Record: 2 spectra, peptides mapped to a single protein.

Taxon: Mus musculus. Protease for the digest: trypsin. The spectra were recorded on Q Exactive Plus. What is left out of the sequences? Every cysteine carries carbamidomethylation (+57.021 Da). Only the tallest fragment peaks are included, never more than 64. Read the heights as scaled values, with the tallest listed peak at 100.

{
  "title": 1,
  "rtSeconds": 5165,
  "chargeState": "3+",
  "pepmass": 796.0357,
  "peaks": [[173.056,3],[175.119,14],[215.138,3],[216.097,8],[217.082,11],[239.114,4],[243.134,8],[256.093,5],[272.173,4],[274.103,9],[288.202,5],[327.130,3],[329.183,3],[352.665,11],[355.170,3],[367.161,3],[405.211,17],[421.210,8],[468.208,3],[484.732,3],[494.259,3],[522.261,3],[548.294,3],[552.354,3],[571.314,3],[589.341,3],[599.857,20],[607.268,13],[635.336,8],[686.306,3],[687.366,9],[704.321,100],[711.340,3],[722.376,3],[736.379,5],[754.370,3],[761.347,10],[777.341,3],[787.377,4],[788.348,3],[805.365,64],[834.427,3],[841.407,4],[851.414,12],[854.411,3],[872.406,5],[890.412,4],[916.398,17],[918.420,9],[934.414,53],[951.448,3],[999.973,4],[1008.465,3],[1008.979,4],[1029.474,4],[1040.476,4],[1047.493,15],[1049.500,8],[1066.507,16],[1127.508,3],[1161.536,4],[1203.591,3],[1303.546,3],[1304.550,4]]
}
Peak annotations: 175.119 is y1 +R, 405.211 is y3 +TE, 607.268 is y5 +SD, 704.321 is y6 +P, 352.665 is y6^2+, 805.365 is y7 +T, 934.414 is y8 +E, 1047.493 is y9 +L, 1161.536 is y10 +N, 1008.465 is y18^2+, 173.056 is b2 +GD, 274.103 is b3 +T, 468.208 is b5 +PP, 686.306 is y6-18, 788.348 is y7-17, 916.398 is y8-18, 1029.474 is y9-18, 787.377 is y14-18^2+, 951.448 is y17-17^2+, 999.973 is y18-17^2+, 256.093 is b3-18, 777.341 is b8-18, 890.412 is b9-18, 215.138 is internal TI, 216.097 is internal TN, 217.082 is internal DT, 243.134 is internal LE, 329.183 is internal TNL, 421.210 is internal PPPE, 635.336 is internal PPPETI
Putative peptide: GDTPPPETITDTNLETPSDTER
Estimated confidence: 99%
Lower-ranked matches: nothing close

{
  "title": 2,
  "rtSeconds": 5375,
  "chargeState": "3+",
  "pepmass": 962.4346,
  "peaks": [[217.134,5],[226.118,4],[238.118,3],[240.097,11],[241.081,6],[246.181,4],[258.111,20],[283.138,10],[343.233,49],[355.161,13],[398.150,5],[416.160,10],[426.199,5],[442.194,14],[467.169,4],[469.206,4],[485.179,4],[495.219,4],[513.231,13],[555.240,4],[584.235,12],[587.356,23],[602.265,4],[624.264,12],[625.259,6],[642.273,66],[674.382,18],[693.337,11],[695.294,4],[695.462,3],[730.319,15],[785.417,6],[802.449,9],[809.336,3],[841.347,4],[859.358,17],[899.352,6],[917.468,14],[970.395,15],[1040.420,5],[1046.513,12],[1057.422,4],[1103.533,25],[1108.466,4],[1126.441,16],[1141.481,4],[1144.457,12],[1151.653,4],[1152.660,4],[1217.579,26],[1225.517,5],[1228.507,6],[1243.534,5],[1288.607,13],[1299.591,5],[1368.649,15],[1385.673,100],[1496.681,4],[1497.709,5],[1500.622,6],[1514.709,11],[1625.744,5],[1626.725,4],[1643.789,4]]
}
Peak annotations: 246.181 is y2 +VK, 343.233 is y3 +P, 587.356 is y5 +PF, 674.382 is y6 +S, 802.449 is y7 +Q, 917.468 is y8 +D, 1046.513 is y9 +E, 1103.533 is y10 +G, 1217.579 is y11 +N, 1288.607 is y12 +A, 1385.673 is y13 +P, 693.337 is y13^2+, 1514.709 is y14 +E, 442.194 is b4, 513.231 is b5 +A, 642.273 is b6 +E, 899.352 is b8 +PC, 970.395 is b9 +A, 1057.422 is b10 +S, 1144.457 is b11 +S, 1243.534 is b12 +V, 1500.622 is b14 +QE, 785.417 is y7-17, 1368.649 is y13-17, 1496.681 is y14-18, 1625.744 is y15-17, 495.219 is b5-18, 624.264 is b6-18, 1126.441 is b11-18, 1225.517 is b12-18, 226.118 is internal PQ, 283.138 is internal PAN, 355.161 is internal PQE, 416.160 is internal PCAS, 426.199 is internal PQEA, 469.206 is internal PANGE, 555.240 is internal PQEAE, 584.235 is internal PANGED
Putative peptide: SPQEAEPCASSVQEPANGEDQSPFPVK
Estimated confidence: 99%
Lower-ranked matches: nothing close

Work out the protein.
Capping protein inhibiting regulator of actin like (Cracdl, E9Q3M9).

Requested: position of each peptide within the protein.
GDTPPPETITDTNLETPSDTER (658-679), SPQEAEPCASSVQEPANGEDQSPFPVK (867-893).

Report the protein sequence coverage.
49 of 1175 residues; coverage 4%.